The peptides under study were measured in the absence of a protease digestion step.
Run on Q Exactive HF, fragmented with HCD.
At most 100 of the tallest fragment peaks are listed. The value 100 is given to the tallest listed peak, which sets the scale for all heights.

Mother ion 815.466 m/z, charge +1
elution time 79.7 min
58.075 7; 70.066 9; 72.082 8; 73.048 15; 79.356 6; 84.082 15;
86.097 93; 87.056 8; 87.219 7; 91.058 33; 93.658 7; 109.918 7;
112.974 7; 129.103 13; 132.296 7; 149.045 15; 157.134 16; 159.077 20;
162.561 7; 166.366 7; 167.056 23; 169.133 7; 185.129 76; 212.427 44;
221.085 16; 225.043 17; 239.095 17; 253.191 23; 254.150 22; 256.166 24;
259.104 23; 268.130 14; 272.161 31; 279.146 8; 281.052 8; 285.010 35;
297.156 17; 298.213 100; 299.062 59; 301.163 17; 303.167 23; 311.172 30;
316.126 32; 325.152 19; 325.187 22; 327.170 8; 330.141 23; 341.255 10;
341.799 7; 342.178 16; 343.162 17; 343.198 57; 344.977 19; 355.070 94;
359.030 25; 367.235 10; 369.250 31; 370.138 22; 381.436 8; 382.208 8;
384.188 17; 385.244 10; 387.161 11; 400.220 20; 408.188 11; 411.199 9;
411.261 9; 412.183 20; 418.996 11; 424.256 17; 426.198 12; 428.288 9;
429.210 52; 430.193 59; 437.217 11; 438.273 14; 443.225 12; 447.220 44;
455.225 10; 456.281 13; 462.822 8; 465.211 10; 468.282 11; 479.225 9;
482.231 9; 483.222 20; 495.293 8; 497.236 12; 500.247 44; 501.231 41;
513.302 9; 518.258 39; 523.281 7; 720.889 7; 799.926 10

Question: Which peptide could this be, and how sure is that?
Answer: LAIASGNGL [98%]

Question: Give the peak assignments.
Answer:
303.167: y3
447.220: y5
518.258: y6
185.129: b2
298.213: b3
369.250: b4
456.281: b5
513.302: b6
342.178: y4-H2O
343.162: y4-NH3
429.210: y5-H2O
430.193: y5-NH3
500.247: y6-H2O
501.231: y6-NH3
438.273: b5-H2O
495.293: b6-H2O
157.134: a2
341.255: a4
428.288: a5
254.150: int IAS-H2O
256.166: int AIA
259.104: int SGN
272.161: int IAS
316.126: int SGNG
330.141: int ASGN
343.198: int AIAS
86.097: imm L/I
87.056: imm N

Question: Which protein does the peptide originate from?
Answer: Delta-1-pyrroline-5-carboxylate synthase (ALDH18A1, P54886), residues 493 to 501.